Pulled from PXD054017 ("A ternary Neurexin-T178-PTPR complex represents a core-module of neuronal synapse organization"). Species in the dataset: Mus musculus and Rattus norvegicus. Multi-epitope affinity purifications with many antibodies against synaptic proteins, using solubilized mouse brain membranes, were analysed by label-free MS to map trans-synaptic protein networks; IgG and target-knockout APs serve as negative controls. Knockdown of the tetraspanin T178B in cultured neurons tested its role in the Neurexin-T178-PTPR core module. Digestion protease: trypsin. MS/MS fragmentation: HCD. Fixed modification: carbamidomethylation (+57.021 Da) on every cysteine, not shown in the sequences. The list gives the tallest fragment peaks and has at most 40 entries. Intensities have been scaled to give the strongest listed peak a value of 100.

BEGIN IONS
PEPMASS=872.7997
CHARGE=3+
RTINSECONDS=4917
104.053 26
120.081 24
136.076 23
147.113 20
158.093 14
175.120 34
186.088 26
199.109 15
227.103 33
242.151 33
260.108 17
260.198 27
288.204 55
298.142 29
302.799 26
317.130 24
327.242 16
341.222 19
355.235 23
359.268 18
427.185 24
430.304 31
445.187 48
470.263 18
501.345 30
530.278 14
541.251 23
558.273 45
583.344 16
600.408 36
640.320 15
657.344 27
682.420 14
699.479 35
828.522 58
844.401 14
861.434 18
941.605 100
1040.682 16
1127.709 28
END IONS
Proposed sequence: NAMQIVGFSDPEAESVLEVVAAVLK (99%)
Modifications: none
Theoretical neutral mass: 2615.3517 Da
Matched intensity: 82%
Bonds covered: 17 of 24
Organism: Rattus norvegicus
Precursor neutral mass: 2615.377 Da
Residues whose order the peaks leave open: N1-A2, G7-F8, S9-E14
Labelled peaks: 147.113 y1, 260.198 y2, 359.268 y3, 430.304 y4, 501.345 y5, 600.408 y6, 699.479 y7, 828.522 y8, 941.605 y9, 1040.682 y10, 1127.709 y11, 186.088 b2, 317.130 b3, 445.187 b4, 558.273 b5, 657.344 b6, 861.434 b8, 541.251 b5-NH3, 640.320 b6-NH3, 844.401 b8-NH3, 158.093 a2, 530.278 a5, 199.109 int PE-CO, 227.103 int PE, 242.151 int QI, 260.108 int MQ, 298.142 int PEA, 341.222 int QIV, 355.235 int AAVL, 427.185 int PEAE, 104.053 imm. M, 120.081 imm. F